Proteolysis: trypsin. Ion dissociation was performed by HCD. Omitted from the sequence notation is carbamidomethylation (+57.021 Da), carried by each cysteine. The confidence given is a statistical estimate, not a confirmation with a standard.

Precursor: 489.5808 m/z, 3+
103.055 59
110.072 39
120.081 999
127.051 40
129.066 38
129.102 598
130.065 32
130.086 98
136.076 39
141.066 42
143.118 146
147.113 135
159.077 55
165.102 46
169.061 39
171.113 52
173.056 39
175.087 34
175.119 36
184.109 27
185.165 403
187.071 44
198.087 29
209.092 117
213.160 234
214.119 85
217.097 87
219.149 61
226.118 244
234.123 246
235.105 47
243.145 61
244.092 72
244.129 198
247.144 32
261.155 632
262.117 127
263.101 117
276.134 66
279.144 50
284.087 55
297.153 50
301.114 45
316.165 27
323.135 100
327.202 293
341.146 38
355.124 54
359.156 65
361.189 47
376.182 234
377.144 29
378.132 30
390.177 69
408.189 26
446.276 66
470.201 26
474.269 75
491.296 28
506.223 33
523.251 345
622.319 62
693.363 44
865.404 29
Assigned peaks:
147.11 → y1
261.16 → y2
376.18 → y3
523.25 → y4
622.32 → y5
865.40 → y8
213.16 → b2
327.20 → b3
474.27 → b4
129.10 → y1-H2O
130.09 → y1-NH3
243.15 → y2-H2O
244.13 → y2-NH3
359.16 → y3-NH3
506.22 → y4-NH3
185.17 → a2
446.28 → a4
143.12 → int AV-CO
159.08 → int DA-CO
171.11 → int AV
173.06 → int GD
187.07 → int DA
214.12 → int VN
219.15 → int VF-CO
234.12 → int NF-CO
235.11 → int FD-CO
244.09 → int GDA
247.14 → int VF
262.12 → int NF
263.10 → int FD
276.13 → int FQ
301.11 → int QGD
361.19 → int VNF
377.14 → int FDN
390.18 → int NFQ
120.08 → immonium F
What it could be:
#1 IVNFQGDAVFDNK (very high)
Modifications: none | Calculated mass: 1465.7201 Da | Backbone bonds with an ion: 9 of 12 | Measured neutral mass: 1465.721 Da | Stretches of unproven order: I1-V2, G6-A8